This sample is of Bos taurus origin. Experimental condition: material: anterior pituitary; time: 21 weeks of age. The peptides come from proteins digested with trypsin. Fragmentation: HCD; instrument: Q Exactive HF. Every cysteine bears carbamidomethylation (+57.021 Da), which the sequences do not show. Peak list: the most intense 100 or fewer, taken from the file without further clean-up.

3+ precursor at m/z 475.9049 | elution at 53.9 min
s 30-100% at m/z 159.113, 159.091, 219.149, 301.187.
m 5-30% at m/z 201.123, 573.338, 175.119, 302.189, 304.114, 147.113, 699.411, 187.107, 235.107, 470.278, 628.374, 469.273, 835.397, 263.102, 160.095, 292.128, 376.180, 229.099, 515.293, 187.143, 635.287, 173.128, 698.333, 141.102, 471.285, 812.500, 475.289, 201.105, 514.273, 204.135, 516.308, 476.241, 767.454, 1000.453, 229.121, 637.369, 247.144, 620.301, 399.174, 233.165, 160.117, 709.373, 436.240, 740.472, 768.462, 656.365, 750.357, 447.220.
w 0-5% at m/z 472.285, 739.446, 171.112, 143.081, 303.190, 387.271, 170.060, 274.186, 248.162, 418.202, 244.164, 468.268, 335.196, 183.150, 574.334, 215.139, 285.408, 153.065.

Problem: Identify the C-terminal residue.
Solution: It is lysine (K).

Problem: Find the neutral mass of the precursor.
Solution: Applying (m/z − 1.00728) × 3 yields 1424.693 Da.

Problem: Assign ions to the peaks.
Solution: 147.113 is y1; 248.162 is y2; 335.196 is y3; 436.240 is y4; 698.333 is y6; 835.397 is y7; 418.202 is y7++; 620.301 is y11++; 187.107 is b2; 159.091 is y3-H2O++; 159.113 is a2; 292.128 is internal SGF; 304.114 is internal DTS; 160.117 is a2 M+1

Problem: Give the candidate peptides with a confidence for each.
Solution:
1. SVSGFLHFDTSTK | 0.99

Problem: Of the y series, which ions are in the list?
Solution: y1, y2, y3, y4, y6, y7 and y11.

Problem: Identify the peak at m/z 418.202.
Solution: Peak at m/z 418.202, assigned y7++: the last 7 residues (HFDTSTK), charge 2+.